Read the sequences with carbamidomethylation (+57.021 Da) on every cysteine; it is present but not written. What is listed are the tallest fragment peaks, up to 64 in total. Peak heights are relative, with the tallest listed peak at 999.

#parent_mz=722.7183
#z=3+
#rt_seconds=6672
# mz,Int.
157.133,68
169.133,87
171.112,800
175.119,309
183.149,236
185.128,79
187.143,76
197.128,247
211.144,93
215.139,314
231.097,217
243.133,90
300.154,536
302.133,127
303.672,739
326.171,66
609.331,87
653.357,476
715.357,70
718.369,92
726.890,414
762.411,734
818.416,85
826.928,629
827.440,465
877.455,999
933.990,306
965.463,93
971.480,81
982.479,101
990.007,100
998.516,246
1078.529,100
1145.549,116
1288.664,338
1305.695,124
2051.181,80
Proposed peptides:
* GIELTEAFPIISYAQAMRR | 99%
Chemical formula: C97H156N26O28S
Error: +1.3 ppm
Explained intensity: 81%
Backbone bonds with an ion: 9 of 18
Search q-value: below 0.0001
Neutral mass: 2165.133 Da
Residues whose order the peaks leave open: G1-I2, P9-I11, S12-R18
Marked peaks: b2 (171.112) | y1 (175.119) | PI-CO internal (183.149) | LT-CO internal (187.143) | LT-H2O internal (197.128) | PI internal (211.144) | LT internal (215.139) | TE internal (231.097) | IE internal (243.133) | b3 (300.154) | TEA internal (302.133) | y11^2 (653.357) | y6-NH3 (715.357) | y12-NH3^2 (718.369) | y12^2 (726.890) | y13^2 (762.411) | y14-NH3^2 (818.416) | y14^2 (826.928) | y15^2 (877.455) | y16^2 (933.990) | y8-NH3 (965.463) | y8 (982.479) | y17-NH3^2 (990.007) | y17^2 (998.516) | y9-NH3 (1078.529) | y11-NH3 (1288.664) | y11 (1305.695)

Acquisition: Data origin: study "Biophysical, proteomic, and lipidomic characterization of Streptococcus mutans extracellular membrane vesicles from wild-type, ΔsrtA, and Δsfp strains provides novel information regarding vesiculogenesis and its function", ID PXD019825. Sampled organism(s): Streptococcus mutans serotype C. Conditions of this sample: material: cytoplasmic membrane; medium: Terleckyj defined medium; genotype: wild type. Proteolysis: trypsin. For these measurements the instrument was Q Exactive HF.